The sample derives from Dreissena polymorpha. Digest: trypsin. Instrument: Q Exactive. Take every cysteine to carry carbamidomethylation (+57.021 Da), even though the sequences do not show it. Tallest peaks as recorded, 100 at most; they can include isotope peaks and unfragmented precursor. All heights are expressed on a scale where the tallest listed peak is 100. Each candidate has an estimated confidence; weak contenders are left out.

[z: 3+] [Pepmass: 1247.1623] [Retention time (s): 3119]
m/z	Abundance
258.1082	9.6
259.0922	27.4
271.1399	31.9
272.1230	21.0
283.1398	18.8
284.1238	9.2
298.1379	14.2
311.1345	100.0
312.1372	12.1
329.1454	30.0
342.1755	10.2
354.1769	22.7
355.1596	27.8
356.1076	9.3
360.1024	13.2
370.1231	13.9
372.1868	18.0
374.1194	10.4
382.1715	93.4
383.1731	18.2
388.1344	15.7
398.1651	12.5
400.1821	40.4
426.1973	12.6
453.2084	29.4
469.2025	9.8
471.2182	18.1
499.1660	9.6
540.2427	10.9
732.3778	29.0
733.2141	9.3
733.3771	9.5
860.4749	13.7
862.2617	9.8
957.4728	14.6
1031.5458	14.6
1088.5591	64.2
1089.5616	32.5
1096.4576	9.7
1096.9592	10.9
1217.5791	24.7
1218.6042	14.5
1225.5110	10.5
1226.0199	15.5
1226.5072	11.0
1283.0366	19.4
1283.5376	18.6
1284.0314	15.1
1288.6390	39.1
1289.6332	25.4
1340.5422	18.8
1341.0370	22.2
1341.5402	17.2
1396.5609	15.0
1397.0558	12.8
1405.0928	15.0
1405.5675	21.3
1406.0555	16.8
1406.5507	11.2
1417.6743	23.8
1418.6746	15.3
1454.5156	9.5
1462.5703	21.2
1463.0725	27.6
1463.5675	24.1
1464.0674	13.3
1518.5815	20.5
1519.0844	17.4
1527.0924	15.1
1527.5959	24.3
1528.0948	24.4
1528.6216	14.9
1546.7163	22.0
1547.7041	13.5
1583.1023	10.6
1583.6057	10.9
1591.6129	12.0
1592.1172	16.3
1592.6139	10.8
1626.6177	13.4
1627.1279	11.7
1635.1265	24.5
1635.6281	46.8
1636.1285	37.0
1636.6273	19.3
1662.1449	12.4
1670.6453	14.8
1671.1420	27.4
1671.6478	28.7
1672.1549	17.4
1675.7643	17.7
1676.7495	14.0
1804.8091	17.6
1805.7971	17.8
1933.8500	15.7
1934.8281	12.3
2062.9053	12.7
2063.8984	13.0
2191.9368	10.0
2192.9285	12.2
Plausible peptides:
1. EAAGAASEEDEDDEEEEEEEEEAEGGNKKLDDEL (99%)
Elemental formula: C147H223N37O77 | Theoretical neutral mass: 3738.4671 Da | Intensity explained: 79% | Cleavages seen: 22 of 33 | Protein's organism: Dreissena polymorpha | Order taken from the database: E1-A3, D10-E11, A23-E24, G26-N27, K29-L34
Peaks accounted for: 258.1082 internal-AEG, 259.0922 internal-EE, 271.1399 internal-AAGA, 272.1230 b3, 311.1345 b4-H2O, 312.1372 b4-H2O+i, 329.1454 b4, 356.1076 internal-EED-H2O, 360.1024 internal-DED, 370.1231 internal-EEE-H2O, 372.1868 a5, 374.1194 internal-EED, 382.1715 b5-H2O, 383.1731 b5-H2O+i, 388.1344 internal-EEE, 400.1821 b5, 453.2084 b6-H2O, 471.2182 b6, 540.2427 b7-H2O, 732.3778 y6, 733.3771 y6+i, 860.4749 y7, 1031.5458 y9, 1088.5591 y10, 1089.5616 y10+i, 1096.4576 y19²⁺, 1096.9592 y19²⁺+i, 1225.5110 y21²⁺, 1226.0199 y21²⁺+i, 1283.0366 y22²⁺, 1283.5376 y22²⁺+i, 1284.0314 y22²⁺+2i, 1288.6390 y12, 1289.6332 y12+i, 1340.5422 y23²⁺, 1341.0370 y23²⁺+i, 1341.5402 y23²⁺+2i, 1396.5609 y24-NH3²⁺, 1397.0558 y24-NH3²⁺+i, 1417.6743 y13, 1418.6746 y13+i, 1462.5703 y25²⁺, 1463.0725 y25²⁺+i, 1463.5675 y25²⁺+2i, 1464.0674 y25²⁺+3i, 1518.5815 y26-NH3²⁺, 1519.0844 y26-NH3²⁺+i, 1527.0924 y26²⁺, 1527.5959 y26²⁺+i, 1528.0948 y26²⁺+2i, 1546.7163 y14, 1591.6129 y27²⁺, 1592.1172 y27²⁺+i, 1592.6139 y27²⁺+2i, 1635.1265 y28²⁺, 1635.6281 y28²⁺+i, 1636.1285 y28²⁺+2i, 1636.6273 y28²⁺+3i, 1670.6453 y29²⁺, 1671.1420 y29²⁺+i, 1671.6478 y29²⁺+2i, 1672.1549 y29²⁺+3i, 1675.7643 y15, 1804.8091 y16, 1805.7971 y16+i, 1933.8500 y17, 2062.9053 y18, 2063.8984 y18+i, 2191.9368 y19, 2192.9285 y19+i